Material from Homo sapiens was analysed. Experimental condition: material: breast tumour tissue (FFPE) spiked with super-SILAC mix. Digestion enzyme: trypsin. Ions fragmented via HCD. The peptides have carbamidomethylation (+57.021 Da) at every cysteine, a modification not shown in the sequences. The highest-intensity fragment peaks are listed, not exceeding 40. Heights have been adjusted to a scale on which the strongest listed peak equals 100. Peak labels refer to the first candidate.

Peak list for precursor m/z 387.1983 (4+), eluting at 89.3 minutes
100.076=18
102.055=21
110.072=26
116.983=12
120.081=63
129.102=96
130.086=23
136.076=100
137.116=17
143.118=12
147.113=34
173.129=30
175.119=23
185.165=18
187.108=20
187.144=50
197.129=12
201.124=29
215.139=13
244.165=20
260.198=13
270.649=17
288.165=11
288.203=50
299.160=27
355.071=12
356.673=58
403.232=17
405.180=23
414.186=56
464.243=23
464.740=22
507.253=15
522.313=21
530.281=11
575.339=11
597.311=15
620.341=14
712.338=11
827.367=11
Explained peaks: y1 175.119; y2 288.203; y3 403.232; y4^2+ 270.649; y5 597.311; y5^2+ 299.160; y6 712.338; y6^2+ 356.673; y7 827.367; y7^2+ 414.186; b4 507.253; b5 620.341; y7-H2O^2+ 405.180; immonium H 110.072; immonium Y 136.076
Possible sequences:
  TKYNLVDDGHDLR (very strong, 99%)
Molecular formula: C66H104N20O23 | Theoretical neutral mass: 1544.7583 Da | Cleavages seen: 9 of 12 | Taxon: Homo sapiens | Order not fixed by the main ion series: T1-N4